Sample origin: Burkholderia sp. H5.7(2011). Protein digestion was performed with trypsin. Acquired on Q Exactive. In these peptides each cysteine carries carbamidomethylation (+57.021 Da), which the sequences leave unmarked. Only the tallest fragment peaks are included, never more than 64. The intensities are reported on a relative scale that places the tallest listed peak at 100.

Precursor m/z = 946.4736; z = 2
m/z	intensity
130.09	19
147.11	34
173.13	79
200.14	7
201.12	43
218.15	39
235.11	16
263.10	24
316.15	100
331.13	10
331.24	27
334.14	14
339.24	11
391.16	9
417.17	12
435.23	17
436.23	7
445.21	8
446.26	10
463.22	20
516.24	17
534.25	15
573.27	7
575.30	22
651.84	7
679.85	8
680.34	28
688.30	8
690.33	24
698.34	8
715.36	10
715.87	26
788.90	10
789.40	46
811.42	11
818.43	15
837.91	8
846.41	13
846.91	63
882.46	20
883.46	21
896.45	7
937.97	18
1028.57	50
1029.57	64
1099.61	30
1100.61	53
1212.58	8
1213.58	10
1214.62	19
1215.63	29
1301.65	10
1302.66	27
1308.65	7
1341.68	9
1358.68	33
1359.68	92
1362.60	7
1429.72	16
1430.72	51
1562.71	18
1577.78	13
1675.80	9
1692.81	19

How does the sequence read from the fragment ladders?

Converting the precursor at m/z 946.4736 (2+) to neutral mass gives 1890.933 Da.

y series, read from the C-terminus, starting from water plus a proton (19.018):
y1 147.11: +128.09 = K
y2 218.15: +71.04 = A
y3 331.24: +113.09 = L/I
y5 575.30: +244.06 = a gap that fits D + E (order open)
y6 690.33: +115.03 = D
y7 818.43: +128.10 = K
y9 1028.57: +210.14 = a gap that fits L/I + P (order open)
y10 1099.61: +71.04 = A
y11 1214.62: +115.01 = D
y12 1301.65: +87.03 = S
y13 1358.68: +57.03 = G
y14 1429.72: +71.04 = A
Difference between MH+ and the last y ion: 462.22 = residues not identified by this step

b series, reading in from the N-terminus, initial value a proton (1.007):
b2 201.12: +200.11 = a gap that fits L/I + S, or T + V (order open)
b3 316.15: +115.03 = D
b4 463.22: +147.07 = F
b5 534.25: +71.03 = A

Reading, N- to C-terminus: (200.11 Da)DFAGSDA(210.14 Da)KD(244.06 Da)LAK (unresolved stretches are given as masses). L = Leu or Ile.

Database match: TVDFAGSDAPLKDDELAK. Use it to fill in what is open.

200.11: TV, 200.116 by calculation
210.14: PL, 210.137 by calculation
244.06: DE, 244.070 by calculation
Total: 1890.921 Da calculated, 1890.933 Da from the precursor.

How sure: 0.99
Explained peaks: 130.09 [y1-NH3]; 147.11 [y1]; 173.13 [a2]; 200.14 [y2-H2O]; 201.12 [b2]; 218.15 [y2]; 235.11 [int. DF-CO]; 263.10 [int. DF]; 316.15 [b3]; 331.13 [int. AGSD]; 331.24 [y3]; 334.14 [int. DFA]; 339.24 [int. PLK]; 391.16 [int. DFAG]; 445.21 [b4-H2O]; 463.22 [b4]; 516.24 [b5-H2O]; 534.25 [b5]; 573.27 [b6-H2O]; 575.30 [y5]; 679.85 [y13(2+)]; 690.33 [y6]; 698.34 [int. PLKDDE]; 715.36 [y14(2+)]; 788.90 [y15(2+)]; 818.43 [y7]; 846.41 [y16(2+)]; 1028.57 [y9]; 1029.57 [y9 iso1]; 1099.61 [y10]; 1214.62 [y11]; 1301.65 [y12]; 1358.68 [y13]; 1429.72 [y14]